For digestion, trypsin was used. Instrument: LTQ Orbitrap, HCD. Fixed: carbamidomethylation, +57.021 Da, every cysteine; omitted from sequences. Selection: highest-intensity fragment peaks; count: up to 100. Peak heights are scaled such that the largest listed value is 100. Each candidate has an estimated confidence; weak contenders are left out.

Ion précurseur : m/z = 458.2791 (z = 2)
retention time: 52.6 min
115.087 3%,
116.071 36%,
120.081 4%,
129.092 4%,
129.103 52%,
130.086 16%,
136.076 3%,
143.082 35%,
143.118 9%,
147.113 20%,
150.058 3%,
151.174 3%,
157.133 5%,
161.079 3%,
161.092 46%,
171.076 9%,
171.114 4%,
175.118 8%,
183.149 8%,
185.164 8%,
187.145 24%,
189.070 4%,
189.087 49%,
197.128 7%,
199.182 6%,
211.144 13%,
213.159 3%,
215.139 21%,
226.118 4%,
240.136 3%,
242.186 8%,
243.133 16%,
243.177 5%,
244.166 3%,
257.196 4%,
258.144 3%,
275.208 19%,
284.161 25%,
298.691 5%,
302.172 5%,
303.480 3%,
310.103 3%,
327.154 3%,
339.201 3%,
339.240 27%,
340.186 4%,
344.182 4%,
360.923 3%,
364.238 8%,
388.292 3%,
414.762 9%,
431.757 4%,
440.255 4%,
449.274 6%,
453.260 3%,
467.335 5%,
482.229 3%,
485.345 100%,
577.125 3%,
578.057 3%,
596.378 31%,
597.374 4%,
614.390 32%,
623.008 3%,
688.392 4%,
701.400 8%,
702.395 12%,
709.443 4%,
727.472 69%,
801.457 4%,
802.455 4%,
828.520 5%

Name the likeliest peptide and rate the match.
LTSEKLPK (confidence 0.98)

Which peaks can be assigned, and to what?
m/z 129.103: y1-H2O
m/z 130.086: y1-NH3
m/z 147.113: y1
m/z 187.145: a2
m/z 197.128: b2-H2O
m/z 215.139: b2
m/z 243.177: y4++
m/z 244.166: y2
m/z 284.161: b3-H2O
m/z 298.691: y5-H2O++
m/z 302.172: b3
m/z 339.240: y3-H2O
m/z 449.274: precursor-H2O++
m/z 467.335: y4-H2O
m/z 485.345: y4
m/z 596.378: y5-H2O
m/z 614.390: y5

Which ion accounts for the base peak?
The ion at m/z 485.345 is y4, corresponding to the last 4 residues (KLPK), charge 1+.